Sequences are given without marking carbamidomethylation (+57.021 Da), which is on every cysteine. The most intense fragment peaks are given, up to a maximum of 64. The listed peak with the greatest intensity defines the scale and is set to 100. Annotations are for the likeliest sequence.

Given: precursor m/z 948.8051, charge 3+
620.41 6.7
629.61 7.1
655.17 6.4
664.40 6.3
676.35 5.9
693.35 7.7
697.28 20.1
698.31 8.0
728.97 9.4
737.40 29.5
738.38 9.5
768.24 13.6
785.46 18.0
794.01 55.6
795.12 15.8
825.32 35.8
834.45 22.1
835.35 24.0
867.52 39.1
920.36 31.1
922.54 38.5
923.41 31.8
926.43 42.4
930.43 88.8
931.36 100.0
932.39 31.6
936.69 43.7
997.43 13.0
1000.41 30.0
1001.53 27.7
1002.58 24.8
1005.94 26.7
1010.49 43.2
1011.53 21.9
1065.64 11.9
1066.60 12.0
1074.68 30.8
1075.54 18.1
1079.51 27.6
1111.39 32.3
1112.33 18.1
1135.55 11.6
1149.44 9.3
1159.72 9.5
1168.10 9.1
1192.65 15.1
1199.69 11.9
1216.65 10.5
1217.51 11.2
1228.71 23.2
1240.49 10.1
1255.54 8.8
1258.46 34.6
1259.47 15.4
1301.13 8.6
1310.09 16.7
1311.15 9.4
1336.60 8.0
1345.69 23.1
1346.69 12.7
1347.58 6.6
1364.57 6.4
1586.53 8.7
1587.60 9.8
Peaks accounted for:
y6: 697.28
y7: 768.24
y8: 825.32
y9: 926.43
y11: 1111.39
y12: 1258.46
y12(2+): 629.61
y18(2+): 1005.94
y22(2+): 1228.71
b8: 834.45
b9: 1000.41
b13(2+): 737.40
b14: 1586.53
b14(2+): 794.01
b15(2+): 867.52
b18(2+): 1010.49
b20(2+): 1074.68
b23(2+): 1217.51
b24(2+): 1310.09
b25(2+): 1345.69
y12-H2O: 1240.49
b20-H2O(2+): 1065.64
b24-H2O(2+): 1301.13
b25-H2O(2+): 1336.60
y19(2+) or b10-H2O: 1079.51
y6 iso1: 698.31
y11 iso1: 1112.33
y12 iso1: 1259.47
b14 iso1: 1587.60
Putative peptide: SGPFGQLFR(+10.01)PDNFIFGQTGAGNNWAK(+8.01) (prob. 0.99)
Modified residues: a heavy SILAC label on R9 and a heavy SILAC label on K26
Formula: C118[13C]12H184N30[15N]6O36
Calculated monoisotopic mass: 2843.3899 Da
Error: +1.3 ppm
Matched intensity: 48%
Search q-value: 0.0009
Protein: Tubulin beta-6 chain (TUBB6, Q9BUF5)
Residues the ladder does not order: S1-F4, G5-F8, P10-F13, G16-Q17, G21-N23

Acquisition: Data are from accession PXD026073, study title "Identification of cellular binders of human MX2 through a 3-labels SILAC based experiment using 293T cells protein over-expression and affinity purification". Species sampled: Homo sapiens. Experimental condition: strain: 293T; material: cell lysate; extract: streptavidin affinity purification. Enzyme used for proteolysis: trypsin. Spectra were acquired on LTQ Orbitrap Velos. Expect fragment mass errors of up to 0.5 m/z.